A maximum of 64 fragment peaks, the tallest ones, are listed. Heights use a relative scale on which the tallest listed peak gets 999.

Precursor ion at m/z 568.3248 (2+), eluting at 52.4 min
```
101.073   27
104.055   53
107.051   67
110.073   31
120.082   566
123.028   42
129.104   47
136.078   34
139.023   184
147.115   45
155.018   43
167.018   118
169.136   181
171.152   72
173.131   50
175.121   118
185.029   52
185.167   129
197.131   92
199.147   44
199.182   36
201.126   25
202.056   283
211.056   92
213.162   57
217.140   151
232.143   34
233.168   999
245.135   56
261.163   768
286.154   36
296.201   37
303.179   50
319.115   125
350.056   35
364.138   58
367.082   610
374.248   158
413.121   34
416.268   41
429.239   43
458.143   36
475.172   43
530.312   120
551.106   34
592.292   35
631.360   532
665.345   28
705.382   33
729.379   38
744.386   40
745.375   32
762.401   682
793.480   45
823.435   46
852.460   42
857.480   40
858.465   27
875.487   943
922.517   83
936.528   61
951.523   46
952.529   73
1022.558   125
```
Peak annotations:
101.073 → imm. Q
104.055 → imm. M
120.082 → imm. F
175.121 → y1
217.140 → internal LM-CO
233.168 → a2
245.135 → internal LM
261.163 → b2
286.154 → y2-NH3
303.179 → y2
374.248 → b3
416.268 → y3
429.239 → y7-H2O²⁺
530.312 → y4
631.360 → y5
744.386 → y6-H2O
745.375 → y6-NH3
762.401 → y6
857.480 → y7-H2O
858.465 → y7-NH3
875.487 → y7
1022.558 → y8
Peptide: LFLMTNIQR, probability 99%
Modifications: none; Matched intensity: 63%; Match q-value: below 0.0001; Neutral mass: 1134.635 Da; Order taken from the database: none

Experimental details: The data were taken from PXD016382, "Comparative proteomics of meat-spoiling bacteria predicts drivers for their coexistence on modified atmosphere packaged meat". Experimental condition: material: bacterial cells; medium: meat simulation medium; time: exponential growth phase. Digestion of the proteins employed trypsin. Instrument = Q Exactive HF-X; fragmentation = HCD.